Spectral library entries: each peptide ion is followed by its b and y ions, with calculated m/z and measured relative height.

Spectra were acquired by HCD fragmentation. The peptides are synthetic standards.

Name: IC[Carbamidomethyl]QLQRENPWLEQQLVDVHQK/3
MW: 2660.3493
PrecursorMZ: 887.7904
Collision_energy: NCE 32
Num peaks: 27
147.11 13 y1
274.12 33 b2
275.17 19 y2
402.18 24 b3
412.23 67 y3
511.30 53 y4
515.26 8 b4
521.76 65 b8++
570.28 30 b9++
626.33 62 y5
643.32 12 b5
663.32 22 b10++
719.87 17 b11++
725.39 54 y6
784.39 9 b12++
799.42 10 b6
810.43 10 y13++
838.48 51 y7
928.47 11 b7
966.54 25 y8
1042.51 100 b8
1094.60 19 y9
1194.62 11 y19++
1223.64 33 y10
1325.64 14 b10
1336.72 14 y11
1438.73 14 b11

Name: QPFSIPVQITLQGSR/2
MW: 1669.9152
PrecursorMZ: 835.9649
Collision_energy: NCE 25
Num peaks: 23
175.12 1 y1
226.12 2 b2
262.15 1 y2
319.17 3 y3
373.19 2 b3
447.23 2 y4
451.76 1 y8++
460.22 1 b4
549.82 16 y10++
560.32 2 y5
573.30 7 b5
606.36 2 y11++
661.36 6 y6
723.41 1 y13++
771.94 2 y14++
774.45 3 y7
902.51 6 y8
1001.57 2 y9
1010.57 1 b9
1098.63 100 y10
1211.71 3 y11
1298.74 3 y12
1445.81 3 y13

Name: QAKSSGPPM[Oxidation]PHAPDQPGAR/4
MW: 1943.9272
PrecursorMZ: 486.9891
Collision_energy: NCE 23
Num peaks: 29
110.07 2 immonium H
200.62 42 y4++
303.18 16 y3
328.67 18 b7++
370.69 11 y7++
400.23 100 y4
406.21 5 y8++
450.72 5 b9++
462.89 17 y13+++
473.22 18 b14+++
481.90 31 y14+++
510.91 5 y15+++
515.91 12 b15+++
523.26 22 y10++
528.29 7 y5
559.28 32 b6
582.62 6 y17+++
596.78 5 y11++
603.29 7 b12++
606.30 31 y18+++
643.32 46 y6
645.31 88 y12++
693.83 14 y13++
709.33 34 b14++
722.34 13 y14++
740.37 15 y7
765.86 11 y15++
773.36 23 b15++
1045.52 7 y10

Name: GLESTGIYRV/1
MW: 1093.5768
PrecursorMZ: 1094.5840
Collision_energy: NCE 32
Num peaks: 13
171.11 9 b2
274.19 7 y2
300.16 6 b3
437.25 12 y3
488.24 9 b5
545.26 24 b6
607.36 10 y5
658.34 17 b7
708.40 9 y6
795.44 100 y7
821.40 4 b8
924.48 7 y8
977.51 34 b9

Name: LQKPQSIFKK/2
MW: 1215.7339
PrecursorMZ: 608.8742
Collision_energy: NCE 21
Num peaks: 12
147.11 21 y1
242.15 67 b2
275.21 7 y2
370.24 13 b3
422.28 6 y3
488.30 41 y8++
535.82 14 b9++
552.33 11 y9++
847.50 100 y7
942.54 7 b8
975.60 38 y8
1070.64 9 b9

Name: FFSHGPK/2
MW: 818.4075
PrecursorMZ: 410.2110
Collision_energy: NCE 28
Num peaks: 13
147.11 4 y1
219.63 1 y4++
244.17 6 y2
263.14 2 y5++
295.14 10 b2
301.19 25 y3
336.68 13 y6++
382.18 1 b3
438.25 10 y4
519.24 2 b4
525.28 100 y5
576.26 3 b5
672.35 62 y6

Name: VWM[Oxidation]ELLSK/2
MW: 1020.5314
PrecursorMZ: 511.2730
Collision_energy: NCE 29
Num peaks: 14
147.11 8 y1
234.14 19 y2
286.15 30 b2
347.23 11 y3
368.70 1 y6++
433.19 3 b3
460.31 9 y4
461.74 46 y7++
562.23 3 b4
589.36 24 y5
675.32 3 b5
736.39 100 y6
788.40 1 b6
922.47 39 y7

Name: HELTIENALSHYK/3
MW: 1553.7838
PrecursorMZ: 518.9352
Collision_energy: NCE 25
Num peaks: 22
147.11 29 y1
267.11 28 b2
310.18 20 y2
324.18 19 y5++
362.19 29 b6++
416.72 41 y7++
419.21 23 b7++
447.24 14 y3
454.73 38 b8++
481.24 92 b4
534.27 90 y4
537.78 13 y9++
594.32 100 b5
623.31 18 b11++
644.85 19 y11++
647.35 97 y5
718.39 48 y6
723.37 65 b6
832.43 64 y7
837.41 39 b7
908.45 26 b8
961.47 16 y8

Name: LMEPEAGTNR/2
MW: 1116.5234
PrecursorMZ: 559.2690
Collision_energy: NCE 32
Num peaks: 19
175.12 3 y1
245.13 34 b2
289.16 2 y2
324.16 1 y6++
372.69 37 y7++
374.17 7 b3
390.21 3 y3
437.21 1 y8++
447.23 18 y4
471.23 1 b4
502.73 1 y9++
518.27 26 y5
647.31 12 y6
671.31 1 b6
728.33 1 b7
744.36 100 y7
829.38 1 b8
873.41 29 y8
1004.45 5 y9

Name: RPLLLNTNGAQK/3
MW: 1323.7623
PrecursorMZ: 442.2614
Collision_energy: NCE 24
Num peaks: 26
147.11 5 y1
240.67 1 b4++
254.16 4 b2
259.14 1 y5++
275.17 3 y2
297.21 7 b5++
309.66 5 y6++
346.21 3 y3
354.23 4 b6++
366.69 3 y7++
367.25 24 b3
403.23 22 y4
404.76 6 b7++
423.23 2 y8++
461.78 1 b8++
480.33 100 b4
490.29 2 b9++
517.27 22 y5
525.81 1 b10++
593.41 34 b5
618.32 24 y6
707.46 17 b6
732.36 26 y7
808.50 2 b7
845.45 3 y8
1050.61 1 b10

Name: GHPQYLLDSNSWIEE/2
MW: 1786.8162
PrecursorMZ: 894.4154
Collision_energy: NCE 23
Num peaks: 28
148.06 9 y1
195.09 13 b2
277.10 82 y2
390.19 59 y3
420.20 9 b4
563.27 6 b10++
576.27 19 y4
583.26 16 b5
606.79 28 b11++
663.30 8 y5
696.35 28 b6
699.83 90 b12++
756.37 100 b13++
777.34 4 y6
809.43 43 b7
820.89 80 b14++
864.37 7 y7
924.46 29 b8
979.40 7 y8
1011.49 11 b9
1092.48 9 y9
1125.53 22 b10
1205.57 4 y10
1212.56 55 b11
1368.63 5 y11
1398.64 64 b12
1511.73 74 b13
1593.74 3 y13

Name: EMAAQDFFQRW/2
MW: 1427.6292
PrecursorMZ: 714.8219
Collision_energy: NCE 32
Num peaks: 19
205.10 5 y1
261.09 42 b2
332.13 27 b3
361.20 29 y2
392.20 1 y5++
403.16 5 b4
489.26 30 y3
513.74 3 y7++
531.22 1 b5
584.78 1 y9++
636.33 48 y4
646.25 1 b6
783.39 77 y5
898.42 100 y6
1026.48 75 y7
1097.52 65 y8
1168.55 65 y9
1224.55 1 b10
1299.59 2 y10